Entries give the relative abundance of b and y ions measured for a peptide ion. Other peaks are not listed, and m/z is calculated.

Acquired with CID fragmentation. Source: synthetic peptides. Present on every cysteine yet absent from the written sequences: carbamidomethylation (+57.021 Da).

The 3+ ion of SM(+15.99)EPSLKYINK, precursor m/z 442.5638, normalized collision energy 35
[235.075,10] (b2+)
[261.156,2] (y2+)
[269.155,1] (y4++)
[333.203,2] (y5++)
[364.117,7] (b3+)
[374.240,2] (y3+)
[433.261,3] (y7++)
[481.787,31] (y8++)
[537.303,100] (y4+)
[546.308,37] (y9++)
[590.289,1] (b10++)
[619.826,14] (y10++)
[661.286,2] (b6+)
[665.398,2] (y5+)

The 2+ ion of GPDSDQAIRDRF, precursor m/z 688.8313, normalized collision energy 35
[270.108,3] (b3+)
[322.187,35] (y2+)
[357.140,1] (b4+)
[437.214,8] (y3+)
[453.251,88] (y7++)
[472.167,11] (b5+)
[510.765,4] (y8++)
[554.281,100] (y9++)
[593.315,3] (y4+)
[600.226,5] (b6+)
[606.292,32] (b11++)
[611.794,29] (y10++)
[660.321,8] (y11++)
[671.263,32] (b7+)
[777.437,1] (y6+)
[784.347,1] (b8+)
[905.495,5] (y7+)
[940.448,5] (b9+)
[1055.475,41] (b10+)

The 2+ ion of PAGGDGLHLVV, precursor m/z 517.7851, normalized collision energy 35
[169.097,2] (b2+)
[217.155,4] (y2+)
[353.169,20] (b8++)
[398.167,6] (b5+)
[409.711,67] (b9++)
[459.246,100] (b10++)
[467.298,3] (y4+)
[568.273,2] (b7+)
[637.403,4] (y6+)
[705.331,7] (b8+)
[809.452,1] (y8+)
[818.416,10] (b9+)
[866.473,9] (y9+)
[917.484,3] (b10+)
[937.510,3] (y10+)

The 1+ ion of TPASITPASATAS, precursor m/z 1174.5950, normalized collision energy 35
[571.309,11] (b6+)
[604.294,94] (y7+)
[705.341,55] (y8+)
[739.398,28] (b8+)
[818.425,6] (y9+)
[826.430,11] (b9+)
[897.468,74] (b10+)
[905.457,15] (y10+)
[976.495,6] (y11+)
[998.515,72] (b11+)
[1069.552,100] (b12+)
[1073.547,15] (y12+)

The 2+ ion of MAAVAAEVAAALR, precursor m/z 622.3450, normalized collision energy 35
[175.119,2] (y1+)
[203.085,4] (b2+)
[274.122,19] (b3+)
[288.203,25] (y2+)
[359.240,51] (y3+)
[373.190,19] (b4+)
[400.735,2] (y8++)
[430.277,100] (y4+)
[436.253,1] (y9++)
[444.228,19] (b5+)
[485.788,7] (y10++)
[501.314,45] (y5+)
[515.265,20] (b6+)
[521.306,5] (y11++)
[556.825,6] (y12++)
[600.383,47] (y6+)
[644.307,17] (b7+)
[729.425,40] (y7+)
[743.376,37] (b8+)
[800.462,63] (y8+)
[814.413,67] (b9+)
[871.500,93] (y9+)
[885.450,40] (b10+)
[956.487,33] (b11+)
[970.568,16] (y10+)
[1041.605,11] (y11+)
[1069.571,33] (b12+)
[1112.642,2] (y12+)

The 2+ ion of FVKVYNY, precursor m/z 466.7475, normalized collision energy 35
[182.081,28] (y1+)
[247.144,33] (b2+)
[296.124,15] (y2+)
[375.239,6] (b3+)
[376.211,7] (b6++)
[459.187,14] (y3+)
[474.307,5] (b4+)
[558.256,5] (y4+)
[637.371,18] (b5+)
[686.351,100] (y5+)
[751.414,49] (b6+)
[785.419,4] (y6+)

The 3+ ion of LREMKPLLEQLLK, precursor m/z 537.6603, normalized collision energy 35
[260.197,7] (y2+)
[270.192,6] (b2+)
[329.689,1] (b5++)
[372.237,3] (y6++)
[373.281,4] (y3+)
[378.215,13] (b6++)
[399.235,11] (b3+)
[428.779,2] (y7++)
[434.757,24] (b7++)
[477.305,100] (y8++)
[491.299,9] (b8++)
[501.340,10] (y4+)
[530.276,29] (b4+)
[555.821,5] (b9++)
[606.873,5] (y10++)
[619.850,14] (b10++)
[630.382,25] (y5+)
[658.370,88] (b5+)
[671.394,2] (y11++)
[676.392,43] (b11++)
[732.934,30] (b12++)
[743.466,52] (y6+)
[749.445,1] (y12++)
[856.550,15] (y7+)
[868.507,3] (b7+)
[953.603,23] (y8+)
[981.591,3] (b8+)

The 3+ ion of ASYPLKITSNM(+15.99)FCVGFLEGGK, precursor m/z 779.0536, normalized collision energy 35
[261.156,4] (y3+)
[322.140,1] (b3+)
[390.198,6] (y4+)
[483.739,5] (y9++)
[503.282,9] (y5+)
[532.277,2] (b5+)
[538.293,2] (b10++)
[557.273,7] (y10++)
[611.810,19] (b11++)
[630.791,5] (y11++)
[650.351,11] (y6+)
[660.372,4] (b6+)
[685.345,12] (b12++)
[687.813,5] (y12++)
[707.372,52] (y7+)
[731.329,12] (y13++)
[765.360,13] (b13++)
[806.441,30] (y8+)
[814.894,24] (b14++)
[838.395,5] (y15++)
[843.405,7] (b15++)
[874.503,9] (b8+)
[902.442,6] (y16++)
[916.939,8] (b16++)
[958.984,2] (y17++)
[961.535,3] (b9+)
[966.471,24] (y9+)
[973.481,10] (b17++)
[1007.510,100] (y18++)
[1038.002,20] (b18++)
[1066.513,4] (b19++)
[1075.578,5] (b10+)
[1089.042,12] (y19++)
[1095.024,3] (b20++)
[1113.540,15] (y10+)
[1222.614,3] (b11+)
[1260.575,1] (y11+)
[1369.682,2] (b12+)

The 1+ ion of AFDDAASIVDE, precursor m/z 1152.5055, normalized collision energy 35
[362.156,2] (y3+)
[449.167,12] (b4+)
[475.240,3] (y4+)
[520.204,12] (b5+)
[562.272,12] (y5+)
[591.241,29] (b6+)
[633.309,12] (y6+)
[678.273,27] (b7+)
[704.346,10] (y7+)
[791.357,93] (b8+)
[819.373,10] (y8+)
[890.425,100] (b9+)
[934.400,7] (y9+)
[1005.452,68] (b10+)

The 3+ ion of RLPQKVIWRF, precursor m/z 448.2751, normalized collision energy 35
[166.086,13] (y1+)
[248.156,1] (b4++)
[270.192,23] (b2+)
[311.179,5] (y4++)
[312.203,4] (b5++)
[322.187,3] (y2+)
[360.713,7] (y5++)
[361.737,81] (b6++)
[367.245,4] (b3+)
[418.279,12] (b7++)
[424.761,13] (y6++)
[495.304,51] (b4+)
[508.267,59] (y3+)
[537.316,4] (y8++)
[589.369,8] (b9++)
[593.858,2] (y9++)
[621.351,100] (y4+)
[623.399,50] (b5+)
[720.419,38] (y5+)
[722.467,3] (b6+)
[848.514,3] (y6+)

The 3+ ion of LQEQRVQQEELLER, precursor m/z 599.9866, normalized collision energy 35
[242.150,10] (b2+)
[304.162,2] (y2+)
[371.193,2] (b3+)
[417.246,4] (y3+)
[441.743,3] (b7++)
[458.740,1] (y7++)
[505.773,3] (b8++)
[522.770,2] (y8++)
[530.330,5] (y4+)
[570.294,3] (b9++)
[572.304,1] (y9++)
[634.815,4] (b10++)
[650.354,4] (y10++)
[655.352,1] (b5+)
[659.372,6] (y5+)
[691.357,3] (b11++)
[714.384,15] (y11++)
[747.899,1] (b12++)
[754.421,3] (b6+)
[778.905,100] (y12++)
[788.415,6] (y6+)
[812.420,1] (b13++)
[842.934,6] (y13++)
[882.479,2] (b7+)
[916.473,5] (y7+)
[1044.532,1] (y8+)